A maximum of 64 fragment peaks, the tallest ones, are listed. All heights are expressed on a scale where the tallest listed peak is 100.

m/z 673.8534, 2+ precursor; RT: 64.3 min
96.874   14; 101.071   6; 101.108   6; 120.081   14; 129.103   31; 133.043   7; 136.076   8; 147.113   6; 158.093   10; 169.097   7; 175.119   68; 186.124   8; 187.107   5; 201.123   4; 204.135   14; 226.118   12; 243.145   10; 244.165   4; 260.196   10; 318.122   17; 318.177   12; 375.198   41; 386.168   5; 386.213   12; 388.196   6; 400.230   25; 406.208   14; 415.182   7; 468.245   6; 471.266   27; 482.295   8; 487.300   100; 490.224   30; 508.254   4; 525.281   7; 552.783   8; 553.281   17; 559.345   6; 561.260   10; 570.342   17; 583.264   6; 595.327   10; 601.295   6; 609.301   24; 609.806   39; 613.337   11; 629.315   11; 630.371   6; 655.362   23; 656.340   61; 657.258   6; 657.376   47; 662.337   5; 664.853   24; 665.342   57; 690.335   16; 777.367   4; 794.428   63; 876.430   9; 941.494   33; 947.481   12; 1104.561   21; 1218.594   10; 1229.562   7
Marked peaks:
175.119 → y1
794.428 → y7
665.342 → p-NH3^2
657.376 → y6
609.806 → y10^2
941.494 → y8
471.266 → y4
400.230 → y3
664.853 → p-H2O^2
1104.561 → y9
553.281 → b4
570.342 → y5
690.335 → b5
406.208 → b3
120.081 → imm. F
947.481 → b8
226.118 → b2-NH3
1218.594 → y10
243.145 → b2
158.093 → y1-NH3
876.430 → b7
552.783 → y9^2
136.076 → imm. Y
169.097 → internal AP
525.281 → a4
101.108 → a1
601.295 → y10-NH3^2
101.071 → imm. Q
388.196 → b3-H2O
662.337 → a5
187.107 → internal SV
777.367 → b6
Peptide matches:
1. KNYFHSVAPQR, almost certain
Elemental formula: C61H91N19O16
Calculated mass: 1345.6891 Da
Error: +2.3 ppm
Matched intensity: 54%
Cleavages seen: 9 of 10
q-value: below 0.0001

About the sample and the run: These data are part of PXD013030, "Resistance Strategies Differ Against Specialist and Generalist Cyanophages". Sample details: organism: Synechococcus; treatment: cyanophage infection. Protease: trypsin. How were the spectra acquired? On Q Exactive, using HCD.